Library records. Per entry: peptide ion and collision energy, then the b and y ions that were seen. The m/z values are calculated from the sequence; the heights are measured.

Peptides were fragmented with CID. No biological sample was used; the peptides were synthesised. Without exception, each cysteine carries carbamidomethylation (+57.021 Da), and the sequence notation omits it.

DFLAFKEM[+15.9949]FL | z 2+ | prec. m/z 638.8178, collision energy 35
263.103 20 b(2)
279.170 18 y(2)
342.175 2 y(5)^2
376.187 100 b(3)
415.709 1 y(6)^2
426.206 3 y(3)
426.219 3 b(7)^2
447.224 26 b(4)
451.228 1 y(7)^2
499.736 9 b(8)^2
507.770 26 y(8)^2
555.248 7 y(4)
573.270 42 b(9)^2
581.304 5 y(9)^2
594.292 28 b(5)
683.343 32 y(5)
722.387 6 b(6)
830.412 74 y(6)
851.430 4 b(7)
901.449 56 y(7)
998.465 34 b(8)
1014.533 15 y(8)
1145.534 7 b(9)
1161.601 1 y(9)

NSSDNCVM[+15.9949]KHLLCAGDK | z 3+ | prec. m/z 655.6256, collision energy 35
202.082 3 b(2)
262.140 1 y(2)
275.618 1 y(5)^2
289.114 2 b(3)
319.161 2 y(3)
332.160 1 y(6)^2
388.702 1 y(7)^2
390.198 3 y(4)
404.141 4 b(4)
457.232 7 y(8)^2
518.184 2 b(5)
521.279 16 y(9)^2
550.229 12 y(5)
594.797 6 y(10)^2
595.240 11 b(10)^2
644.331 80 y(11)^2
663.313 20 y(6)
678.215 2 b(6)
708.324 6 b(12)^2
724.346 10 y(12)^2
776.397 16 y(7)
777.283 7 b(7)
781.368 36 y(13)^2
788.339 4 b(13)^2
823.858 2 b(14)^2
838.881 40 y(14)^2
852.369 5 b(15)^2
882.397 100 y(15)^2
909.882 26 b(16)^2
913.456 6 y(8)
924.319 1 b(8)
925.913 16 y(16)^2
1041.551 1 y(9)
1052.414 1 b(9)
1188.586 1 y(10)
1189.472 1 b(10)
1302.557 1 b(11)
1415.641 1 b(12)
1447.685 1 y(12)

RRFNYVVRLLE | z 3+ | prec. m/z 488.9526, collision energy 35
148.060 10 y(1)
157.108 2 b(2)^2
230.643 2 b(3)^2
261.145 13 y(2)
287.664 9 b(4)^2
313.210 1 b(2)
315.203 1 y(5)^2
364.737 38 y(6)^2
369.196 5 b(5)^2
374.229 9 y(3)
418.730 10 b(6)^2
446.269 100 y(7)^2
460.278 5 b(3)
468.264 19 b(7)^2
503.290 3 y(8)^2
530.330 9 y(4)
546.315 7 b(8)^2
574.321 4 b(4)
576.824 1 y(9)^2
629.398 47 y(5)
654.875 2 y(10)^2
659.399 7 b(10)^2
728.466 19 y(6)
737.384 1 b(5)
891.530 4 y(7)
935.521 1 b(7)
1005.573 2 y(8)
1152.641 2 y(9)

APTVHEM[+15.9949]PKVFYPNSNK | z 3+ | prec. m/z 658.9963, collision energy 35
261.156 4 y(2)
270.145 3 b(3)
280.145 3 y(5)^2
318.161 1 b(6)^2
348.188 5 y(3)
361.677 2 y(6)^2
369.213 5 b(4)
391.679 1 b(7)^2
435.211 1 y(7)^2
462.231 3 y(4)
504.253 11 b(9)^2
506.272 8 b(5)
548.793 4 y(9)^2
553.787 17 b(10)^2
559.283 22 y(5)
597.319 100 y(10)^2
627.321 65 b(11)^2
635.315 89 b(6)
670.837 11 y(11)^2
722.347 15 y(6)
735.358 26 y(12)^2
757.379 4 b(13)^2
782.350 15 b(7)
803.888 79 y(13)^2
814.401 9 b(14)^2
853.422 46 y(14)^2
857.917 4 b(15)^2
869.415 27 y(7)
879.403 5 b(8)
903.946 58 y(15)^2
914.938 6 b(16)^2
952.472 6 y(16)^2
968.484 19 y(8)
1007.498 4 b(9)
1096.579 2 y(9)
1106.566 10 b(10)
1193.631 2 y(10)
1340.667 1 y(11)
1416.698 1 b(12)

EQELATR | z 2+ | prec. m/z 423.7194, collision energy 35
175.119 17 y(1)
258.108 4 b(2)
276.167 71 y(2)
295.169 6 y(5)^2
347.204 100 y(3)
359.198 5 y(6)^2
387.151 6 b(3)
460.288 28 y(4)
500.235 4 b(4)
571.272 4 b(5)
589.330 32 y(5)
672.320 5 b(6)
717.389 6 y(6)

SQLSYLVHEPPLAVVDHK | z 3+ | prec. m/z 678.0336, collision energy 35
200.103 1 y(3)^2
216.098 14 b(2)
249.637 2 y(4)^2
284.172 17 y(2)
299.171 1 y(5)^2
329.182 9 b(3)
334.690 2 y(6)^2
391.232 1 y(7)^2
399.199 9 y(3)
416.214 3 b(4)
439.758 4 y(8)^2
488.285 32 y(9)^2
498.267 10 y(4)
529.269 6 b(9)^2
552.806 7 y(10)^2
577.796 11 b(10)^2
579.277 2 b(5)
597.336 20 y(5)
621.336 40 y(11)^2
626.322 10 b(11)^2
668.373 27 y(6)
670.870 21 y(12)^2
692.361 9 b(6)
718.383 14 b(13)^2
767.917 7 b(14)^2
781.457 8 y(7)
791.430 5 b(7)
808.943 100 y(14)^2
874.965 7 b(16)^2
878.509 20 y(8)
928.489 2 b(8)
973.031 1 y(17)^2
975.562 24 y(9)
1057.531 10 b(9)
1104.605 4 y(10)
1154.584 1 b(10)
1241.664 3 y(11)
1340.732 1 y(12)
1364.721 1 b(12)
1534.826 6 b(14)

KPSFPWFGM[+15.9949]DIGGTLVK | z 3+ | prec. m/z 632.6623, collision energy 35
226.155 3 b(2)
230.631 1 b(4)^2
230.660 1 y(4)^2
246.181 2 y(2)
259.171 1 y(5)^2
279.158 1 b(5)^2
313.187 1 b(3)
344.224 2 y(7)^2
359.265 3 y(3)
372.197 3 b(6)^2
445.732 5 b(7)^2
460.255 34 b(4)
460.313 34 y(4)
474.242 6 b(8)^2
475.255 13 y(9)^2
503.766 21 y(10)^2
517.334 19 y(5)
547.760 18 b(9)^2
557.308 6 b(5)
574.356 100 y(6)
577.300 16 y(11)^2
605.273 29 b(10)^2
661.816 33 b(11)^2
670.339 3 y(12)^2
687.440 19 y(7)
718.837 51 b(13)^2
718.866 51 y(13)^2
743.388 24 b(6)
769.361 2 b(14)^2
792.400 4 y(14)^2
802.467 31 y(8)
825.903 2 b(15)^2
835.916 7 y(15)^2
875.437 14 b(16)^2
884.442 3 y(16)^2
890.456 23 b(7)
947.477 8 b(8)
949.502 9 y(9)
1006.524 20 y(10)
1094.513 2 b(9)
1153.592 3 y(11)
1209.540 3 b(10)
1322.624 1 b(11)
1339.672 1 y(12)
1379.645 1 b(12)

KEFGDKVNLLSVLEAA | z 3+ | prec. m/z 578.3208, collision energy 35
203.110 1 b(3)^2
258.145 1 b(2)
290.135 1 y(3)
353.182 1 b(6)^2
403.219 1 y(4)
405.213 1 b(3)
459.738 1 b(8)^2
462.235 1 b(4)
502.287 1 y(5)
516.280 1 b(9)^2
572.822 1 b(10)^2
577.262 1 b(5)
589.319 1 y(6)
616.338 1 b(11)^2
636.364 1 y(12)^2
665.872 6 b(12)^2
702.403 1 y(7)
705.357 1 b(6)
722.414 11 b(13)^2
738.409 1 y(14)^2
786.935 100 b(14)^2
804.425 1 b(7)
815.487 1 y(8)
822.454 19 b(15)^2
929.530 1 y(9)
1028.599 1 y(10)
1231.668 1 b(11)

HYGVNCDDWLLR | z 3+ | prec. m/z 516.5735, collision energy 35
175.119 31 y(1)
201.147 7 y(3)^2
229.113 14 b(4)^2
286.135 24 b(5)^2
288.203 74 y(2)
301.130 6 b(2)
358.151 6 b(3)
366.150 40 b(6)^2
401.287 100 y(3)
409.214 11 y(6)^2
423.664 24 b(7)^2
457.219 43 b(4)
481.177 48 b(8)^2
489.229 45 y(7)^2
546.251 16 y(8)^2
571.262 34 b(5)
574.217 87 b(9)^2
587.366 54 y(4)
595.785 2 y(9)^2
624.296 2 y(10)^2
630.759 47 b(10)^2
687.301 78 b(11)^2
702.393 55 y(5)
731.293 8 b(6)
817.420 32 y(6)
846.320 8 b(7)
961.347 14 b(8)
977.451 4 y(7)
1091.494 1 y(8)
1147.426 4 b(9)
1260.510 1 b(10)